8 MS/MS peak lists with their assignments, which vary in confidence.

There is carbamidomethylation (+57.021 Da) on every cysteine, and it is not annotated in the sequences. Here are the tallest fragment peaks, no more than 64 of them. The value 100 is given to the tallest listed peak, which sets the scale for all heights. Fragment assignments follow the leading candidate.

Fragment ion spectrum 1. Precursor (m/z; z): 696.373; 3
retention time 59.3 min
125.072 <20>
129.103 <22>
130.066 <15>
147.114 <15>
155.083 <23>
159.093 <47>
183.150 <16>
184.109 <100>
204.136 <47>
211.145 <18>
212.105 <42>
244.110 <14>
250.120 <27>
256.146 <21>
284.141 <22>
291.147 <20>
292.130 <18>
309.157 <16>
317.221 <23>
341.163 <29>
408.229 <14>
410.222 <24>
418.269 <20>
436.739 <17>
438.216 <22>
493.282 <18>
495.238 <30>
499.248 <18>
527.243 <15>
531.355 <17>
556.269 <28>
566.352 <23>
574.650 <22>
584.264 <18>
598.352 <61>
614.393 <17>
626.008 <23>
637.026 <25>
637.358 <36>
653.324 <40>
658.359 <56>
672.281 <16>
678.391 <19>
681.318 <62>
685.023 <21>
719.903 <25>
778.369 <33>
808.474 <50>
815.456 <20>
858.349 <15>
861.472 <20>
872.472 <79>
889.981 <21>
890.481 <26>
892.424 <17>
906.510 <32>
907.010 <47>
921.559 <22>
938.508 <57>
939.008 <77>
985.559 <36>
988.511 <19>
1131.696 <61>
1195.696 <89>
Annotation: 147.114 y1, 204.136 y2, 317.221 y3, 418.269 y4, 531.355 y5, 678.391 y6, 815.456 y7, 408.229 y7++, 872.472 y8, 436.739 y8++, 985.559 y9, 493.282 y9++, 1195.696 y11, 598.352 y11++, 719.903 y13++, 861.472 y15++, 889.981 y16++, 938.508 y17++, 626.008 y17+++, 658.359 y18+++, 212.105 b2, 309.157 b3, 892.424 b8, 129.103 y1-H2O, 614.393 y6-CH4SO, 808.474 y8-CH4SO, 921.559 y9-CH4SO, 1131.696 y11-CH4SO, 566.352 y11-CH4SO++, 906.510 y17-CH4SO++, 291.147 b3-H2O, 292.130 b3-NH3, 184.109 a2, 155.083 int(PG), 183.150 int(PL-CO), 211.145 int(PL), 244.110 int(WG), 256.146 int(PW-CO), 284.141 int(PW), 341.163 int(GPW), 438.216 int(PGPW), 495.238 int(PGPWG), 527.243 int(PWGW), 681.318 int(PGPWGW), 159.093 imm W, 890.481 y16++ iso1, 907.010 y17-CH4SO++ iso1, 939.008 y17++ iso1
Potential peptides:
1. NPPGPWGWPLIGHM[Oxidation]LTLGK | 99%

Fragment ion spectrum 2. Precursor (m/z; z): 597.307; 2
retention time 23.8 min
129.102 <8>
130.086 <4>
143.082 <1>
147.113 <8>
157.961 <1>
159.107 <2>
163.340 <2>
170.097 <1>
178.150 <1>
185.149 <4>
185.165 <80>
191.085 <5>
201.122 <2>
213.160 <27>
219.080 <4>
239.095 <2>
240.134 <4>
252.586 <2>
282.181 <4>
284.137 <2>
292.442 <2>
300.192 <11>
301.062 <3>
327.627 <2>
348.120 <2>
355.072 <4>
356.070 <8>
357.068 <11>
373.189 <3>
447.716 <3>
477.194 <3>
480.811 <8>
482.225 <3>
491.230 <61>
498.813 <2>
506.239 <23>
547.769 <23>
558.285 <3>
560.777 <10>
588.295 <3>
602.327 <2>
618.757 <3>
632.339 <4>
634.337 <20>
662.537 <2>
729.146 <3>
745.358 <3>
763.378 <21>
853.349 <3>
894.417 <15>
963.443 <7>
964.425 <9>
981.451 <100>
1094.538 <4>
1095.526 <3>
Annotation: 147.113 y1, 506.239 y5, 634.337 y6, 763.378 y7, 894.417 y8, 447.716 y8++, 981.451 y9, 491.230 y9++, 1094.538 y10, 547.769 y10++, 213.160 b2, 300.192 b3, 129.102 y1-H2O, 130.086 y1-NH3, 745.358 y7-H2O, 373.189 y7-H2O++, 963.443 y9-H2O, 964.425 y9-NH3, 482.225 y9-H2O++, 282.181 b3-H2O, 185.165 a2, 588.295 precursor-H2O++, 191.085 int(SM-CO), 201.122 int(IS), 219.080 int(SM), 348.120 int(SME)
Potential peptides:
1. VISMEKGGNMK | 70%
2. VISMQ[Deamidated]KGGNMK | 20%

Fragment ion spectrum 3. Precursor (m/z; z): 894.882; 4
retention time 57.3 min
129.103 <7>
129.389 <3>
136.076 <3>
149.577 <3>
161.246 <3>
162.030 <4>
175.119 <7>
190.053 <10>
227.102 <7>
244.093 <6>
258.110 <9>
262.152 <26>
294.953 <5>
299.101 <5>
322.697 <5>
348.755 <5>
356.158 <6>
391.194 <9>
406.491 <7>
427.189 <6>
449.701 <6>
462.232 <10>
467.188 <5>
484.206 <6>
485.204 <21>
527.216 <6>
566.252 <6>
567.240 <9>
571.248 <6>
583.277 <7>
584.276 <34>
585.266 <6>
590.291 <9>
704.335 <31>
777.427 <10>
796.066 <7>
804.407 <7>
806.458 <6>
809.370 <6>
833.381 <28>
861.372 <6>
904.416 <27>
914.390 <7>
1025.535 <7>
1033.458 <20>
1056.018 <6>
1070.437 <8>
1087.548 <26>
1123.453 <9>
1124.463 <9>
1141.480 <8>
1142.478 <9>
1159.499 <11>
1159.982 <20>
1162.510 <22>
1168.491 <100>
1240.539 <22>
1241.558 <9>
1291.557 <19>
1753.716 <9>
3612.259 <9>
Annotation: 175.119 y1, 262.152 y2, 391.194 y3, 462.232 y4, 590.291 y5, 704.335 y6, 833.381 y7, 904.416 y8, 1033.458 y9, 1162.510 y10, 1291.557 y11, 1168.491 y21++, 258.110 b2, 484.206 b4, 583.277 b5, 1070.437 b11, 1141.480 b12, 1240.539 b13, 1159.982 y21-NH3++, 566.252 b5-NH3, 1124.463 b12-NH3, 227.102 int(EP), 244.093 int(NE), 356.158 int(PSGN), 485.204 int(PSGNE), 584.276 b5 iso1, 1142.478 b12 iso1
Potential peptides:
1. QEPEVNGGSGDAVPSGNEVSENMEEEAENQAESR as its M+1 isotope | 90%

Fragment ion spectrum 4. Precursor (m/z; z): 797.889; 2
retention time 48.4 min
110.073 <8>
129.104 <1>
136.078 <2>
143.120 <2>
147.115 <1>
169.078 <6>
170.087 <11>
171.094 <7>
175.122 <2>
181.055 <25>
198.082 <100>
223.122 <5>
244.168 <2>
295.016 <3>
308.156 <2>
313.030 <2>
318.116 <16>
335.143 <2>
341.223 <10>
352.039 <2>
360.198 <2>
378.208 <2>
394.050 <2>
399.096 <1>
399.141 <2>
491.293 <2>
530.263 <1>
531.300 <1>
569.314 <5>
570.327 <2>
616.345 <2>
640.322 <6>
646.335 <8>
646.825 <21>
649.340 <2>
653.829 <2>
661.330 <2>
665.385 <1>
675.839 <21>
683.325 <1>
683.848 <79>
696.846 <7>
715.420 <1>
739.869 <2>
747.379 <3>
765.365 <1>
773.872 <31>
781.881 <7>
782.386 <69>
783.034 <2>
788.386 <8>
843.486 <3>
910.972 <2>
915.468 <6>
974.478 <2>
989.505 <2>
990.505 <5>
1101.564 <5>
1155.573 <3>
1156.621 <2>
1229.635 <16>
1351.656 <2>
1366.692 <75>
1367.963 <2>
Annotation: 175.122 y1, 616.345 y5, 715.420 y6, 843.486 y8, 1101.564 y10, 1229.635 y11, 1366.692 y12, 683.848 y12++, 110.073 imm H
Potential peptides:
1. [Acetyl]-WHQEEGAVQEALR | 95%

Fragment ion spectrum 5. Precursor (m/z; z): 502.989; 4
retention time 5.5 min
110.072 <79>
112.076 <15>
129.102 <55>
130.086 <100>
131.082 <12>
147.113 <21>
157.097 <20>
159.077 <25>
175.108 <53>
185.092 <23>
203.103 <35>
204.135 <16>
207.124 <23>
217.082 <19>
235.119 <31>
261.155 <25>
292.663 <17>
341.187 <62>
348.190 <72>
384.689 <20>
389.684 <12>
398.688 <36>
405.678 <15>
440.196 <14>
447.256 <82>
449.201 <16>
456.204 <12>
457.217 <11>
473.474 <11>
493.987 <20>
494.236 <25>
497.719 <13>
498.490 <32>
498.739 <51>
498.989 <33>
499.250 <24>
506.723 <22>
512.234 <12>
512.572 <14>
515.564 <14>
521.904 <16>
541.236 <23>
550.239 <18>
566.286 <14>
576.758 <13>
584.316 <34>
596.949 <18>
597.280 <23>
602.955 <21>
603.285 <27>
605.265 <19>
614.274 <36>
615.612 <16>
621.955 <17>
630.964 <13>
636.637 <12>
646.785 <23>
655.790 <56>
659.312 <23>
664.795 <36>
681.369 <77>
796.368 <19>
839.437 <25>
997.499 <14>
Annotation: 147.113 y1, 204.135 y2, 261.155 y3, 131.082 y3++, 348.190 y4, 447.256 y5, 584.316 y6, 292.663 y6++, 681.369 y7, 341.187 y7++, 839.437 y9, 997.499 y11, 602.955 y18+++, 636.637 y19+++, 203.103 b2, 659.312 b6, 796.368 b7, 398.688 b7++, 506.723 b9++, 550.239 b10++, 614.274 b12++, 664.795 b13++, 129.102 y1-H2O, 130.086 y1-NH3, 185.092 b2-H2O, 389.684 b7-H2O++, 497.719 b9-H2O++, 541.236 b10-H2O++, 576.758 b11-H2O++, 605.265 b12-H2O++, 655.790 b13-H2O++, 175.108 a2, 498.490 precursor-H2O++++, 498.739 precursor-NH3++++, 159.077 int(SA), 207.124 int(PH-CO), 217.082 int(TD), 235.119 int(PH), 457.217 int(ANRN[Deamidated]), 110.072 imm H, 498.989 precursor-NH3++++ iso1, 603.285 y18+++ iso1
Potential peptides:
1. TTANRN[Deamidated]HTDSAGTPHVSGGK | 55%
2. TTAN[Deamidated]RNHTDSAGTPHVSGGK | 45%

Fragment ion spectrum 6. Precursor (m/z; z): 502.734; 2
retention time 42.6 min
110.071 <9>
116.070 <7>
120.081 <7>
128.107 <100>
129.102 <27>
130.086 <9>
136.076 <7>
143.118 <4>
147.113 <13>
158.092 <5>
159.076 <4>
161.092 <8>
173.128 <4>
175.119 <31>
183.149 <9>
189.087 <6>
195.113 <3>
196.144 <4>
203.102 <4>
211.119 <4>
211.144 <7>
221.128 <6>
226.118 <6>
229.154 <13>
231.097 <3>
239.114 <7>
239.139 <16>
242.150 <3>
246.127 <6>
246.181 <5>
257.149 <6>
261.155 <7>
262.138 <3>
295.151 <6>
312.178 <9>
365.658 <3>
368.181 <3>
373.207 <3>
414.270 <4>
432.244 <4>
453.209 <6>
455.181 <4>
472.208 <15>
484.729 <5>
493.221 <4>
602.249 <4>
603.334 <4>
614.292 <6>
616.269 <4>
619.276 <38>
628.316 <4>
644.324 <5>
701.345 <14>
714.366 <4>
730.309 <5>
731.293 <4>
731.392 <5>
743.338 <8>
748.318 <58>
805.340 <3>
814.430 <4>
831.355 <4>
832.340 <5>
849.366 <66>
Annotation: 175.119 y1, 312.178 y2, 472.208 y3, 619.276 y4, 748.318 y5, 849.366 y6, 257.149 b2, 158.092 y1-NH3, 295.151 y2-NH3, 455.181 y3-NH3, 602.249 y4-NH3, 730.309 y5-H2O, 731.293 y5-NH3, 365.658 y5-H2O++, 831.355 y6-H2O, 832.340 y6-NH3, 239.139 b2-H2O, 368.181 b3-H2O, 128.107 a1, 229.154 a2, 203.102 int(TE-CO), 231.097 int(TE), 110.071 imm H, 120.081 imm F
Potential peptides:
1. [Acetyl]-ITEFCHR | 99%

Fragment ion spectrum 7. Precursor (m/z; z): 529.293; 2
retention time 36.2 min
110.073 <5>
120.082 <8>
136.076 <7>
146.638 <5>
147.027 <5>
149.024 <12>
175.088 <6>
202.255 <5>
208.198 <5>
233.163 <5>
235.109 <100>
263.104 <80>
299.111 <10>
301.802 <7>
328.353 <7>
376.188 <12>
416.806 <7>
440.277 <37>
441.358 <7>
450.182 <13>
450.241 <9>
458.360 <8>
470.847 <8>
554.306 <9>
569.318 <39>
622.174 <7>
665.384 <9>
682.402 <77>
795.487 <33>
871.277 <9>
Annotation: 440.277 y3, 569.318 y4, 682.402 y5, 795.487 y6, 263.104 b2, 376.188 b3, 235.109 a2, 110.073 imm H, 120.082 imm F
Potential peptides:
1. DFLLEHRK | 98%

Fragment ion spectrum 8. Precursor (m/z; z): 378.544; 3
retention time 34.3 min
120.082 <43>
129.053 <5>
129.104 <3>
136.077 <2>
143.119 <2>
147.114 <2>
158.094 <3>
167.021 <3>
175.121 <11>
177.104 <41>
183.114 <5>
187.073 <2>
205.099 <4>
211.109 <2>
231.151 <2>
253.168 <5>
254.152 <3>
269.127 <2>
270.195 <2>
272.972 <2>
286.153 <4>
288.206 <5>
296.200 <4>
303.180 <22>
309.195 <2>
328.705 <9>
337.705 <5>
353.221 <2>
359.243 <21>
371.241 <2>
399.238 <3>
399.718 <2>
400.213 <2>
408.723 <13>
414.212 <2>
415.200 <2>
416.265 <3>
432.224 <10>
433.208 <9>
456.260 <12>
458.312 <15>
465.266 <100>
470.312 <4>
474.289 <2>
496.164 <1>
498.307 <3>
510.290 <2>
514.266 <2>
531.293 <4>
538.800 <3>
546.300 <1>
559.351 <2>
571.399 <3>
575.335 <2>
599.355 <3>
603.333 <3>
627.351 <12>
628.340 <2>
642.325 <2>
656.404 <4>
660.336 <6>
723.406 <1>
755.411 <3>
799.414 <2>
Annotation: 175.121 y1, 303.180 y2, 432.224 y3, 531.293 y4, 660.336 y5, 408.723 y6++, 465.266 y7++, 538.800 y8++, 205.099 b2, 474.289 b4, 603.333 b5, 158.094 y1-NH3, 286.153 y2-NH3, 414.212 y3-H2O, 415.200 y3-NH3, 514.266 y4-NH3, 642.325 y5-H2O, 799.414 y6-NH3, 399.718 y6-H2O++, 400.213 y6-NH3++, 456.260 y7-H2O++, 177.104 a2, 575.335 a5, 270.195 int(LR), 399.238 int(LRE), 498.307 int(LREV), 120.082 imm F
Potential peptides:
1. GFLREVEQR | 99%

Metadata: Derived from Homo sapiens. For digestion, trypsin was used. Fragmented by HCD.